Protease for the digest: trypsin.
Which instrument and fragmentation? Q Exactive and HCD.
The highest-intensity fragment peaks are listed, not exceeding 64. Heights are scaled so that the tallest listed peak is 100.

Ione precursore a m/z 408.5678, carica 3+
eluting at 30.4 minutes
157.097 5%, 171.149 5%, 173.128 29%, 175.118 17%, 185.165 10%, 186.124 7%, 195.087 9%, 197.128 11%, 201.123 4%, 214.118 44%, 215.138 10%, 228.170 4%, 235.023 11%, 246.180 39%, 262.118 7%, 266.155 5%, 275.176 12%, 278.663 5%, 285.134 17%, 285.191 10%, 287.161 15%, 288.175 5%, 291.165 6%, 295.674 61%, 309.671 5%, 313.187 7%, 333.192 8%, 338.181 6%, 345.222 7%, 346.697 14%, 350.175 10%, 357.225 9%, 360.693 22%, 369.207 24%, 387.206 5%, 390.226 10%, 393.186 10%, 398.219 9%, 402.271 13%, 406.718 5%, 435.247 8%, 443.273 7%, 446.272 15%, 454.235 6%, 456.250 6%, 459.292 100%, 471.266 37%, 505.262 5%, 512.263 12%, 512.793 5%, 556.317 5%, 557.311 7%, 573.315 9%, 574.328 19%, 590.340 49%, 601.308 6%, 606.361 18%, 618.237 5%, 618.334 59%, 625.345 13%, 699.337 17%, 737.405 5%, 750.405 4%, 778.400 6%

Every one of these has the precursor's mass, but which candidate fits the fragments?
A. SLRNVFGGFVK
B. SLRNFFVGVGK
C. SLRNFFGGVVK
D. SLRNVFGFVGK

C: SLRNFFGGVVK. b and y ions matched in the spectrum: 5 for A, 7 for B, 10 for C and 3 for D.

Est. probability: 99%
Identified fragments: 459.292 -> y5, 618.334 -> b5, 590.340 -> a5, 214.118 -> int GGV, 246.180 -> y2, 471.266 -> b4, 173.128 -> y3^2+, 606.361 -> y6, 402.271 -> y4, 357.225 -> b3, 443.273 -> a4, 262.118 -> int FGG, 313.187 -> int GGVV, 601.308 -> b5-NH3, 309.671 -> b5^2+, 228.170 -> y2-H2O, 201.123 -> b2